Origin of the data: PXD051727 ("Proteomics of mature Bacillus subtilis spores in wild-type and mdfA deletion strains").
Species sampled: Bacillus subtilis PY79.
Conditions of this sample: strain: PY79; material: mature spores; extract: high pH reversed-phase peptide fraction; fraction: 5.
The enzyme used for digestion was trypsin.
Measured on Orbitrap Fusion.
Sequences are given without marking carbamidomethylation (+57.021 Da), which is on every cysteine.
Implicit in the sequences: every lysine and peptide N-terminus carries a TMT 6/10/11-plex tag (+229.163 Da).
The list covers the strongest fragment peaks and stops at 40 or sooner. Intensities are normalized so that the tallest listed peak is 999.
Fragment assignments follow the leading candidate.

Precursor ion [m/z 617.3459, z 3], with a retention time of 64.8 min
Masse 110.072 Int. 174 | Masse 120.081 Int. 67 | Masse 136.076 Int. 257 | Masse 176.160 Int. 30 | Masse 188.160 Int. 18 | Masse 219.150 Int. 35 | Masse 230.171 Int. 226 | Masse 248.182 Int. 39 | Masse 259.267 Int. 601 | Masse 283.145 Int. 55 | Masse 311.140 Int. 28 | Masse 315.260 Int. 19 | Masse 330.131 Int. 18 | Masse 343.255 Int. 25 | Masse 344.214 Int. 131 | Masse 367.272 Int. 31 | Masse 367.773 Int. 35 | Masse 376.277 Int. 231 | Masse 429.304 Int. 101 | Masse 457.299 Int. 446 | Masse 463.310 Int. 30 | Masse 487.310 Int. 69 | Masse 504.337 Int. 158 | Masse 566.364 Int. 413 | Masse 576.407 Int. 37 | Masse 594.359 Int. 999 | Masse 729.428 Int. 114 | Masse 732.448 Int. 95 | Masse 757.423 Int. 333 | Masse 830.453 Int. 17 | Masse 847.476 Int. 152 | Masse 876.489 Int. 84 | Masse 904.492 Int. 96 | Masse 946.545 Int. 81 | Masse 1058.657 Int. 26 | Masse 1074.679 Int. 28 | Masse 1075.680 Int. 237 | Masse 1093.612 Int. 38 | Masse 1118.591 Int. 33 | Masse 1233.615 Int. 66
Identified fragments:
y1	376.277
y2	504.337
y4	732.448
y5	847.476
y6	946.545
y7	1093.612
b1	344.214
b2	457.299
b3	594.359
b4	757.423
b5	904.492
b7	1118.591
b8	1233.615
y2-NH3	487.310
y5-NH3	830.453
a2	429.304
a3	566.364
a4	729.428
int. YF-CO	283.145
int. YF	311.140
int. VDD	330.131
H immonium	110.072
F immonium	120.081
Y immonium	136.076
whole tag	230.171
Best candidate: NLHYFVDDLQK
Match confidence: 0.99
Other possibilities: none found
PTMs: only the fixed ones; Theoretical neutral mass: 1849.0140 Da; Intensity explained: 78%; Backbone bonds with an ion: 10 of 10; Protein match: Ferredoxin--NADP reductase 2 (yumC, O05268); Species: Bacillus subtilis; Observed mass: 1849.016 Da; Residues the ladder does not order: none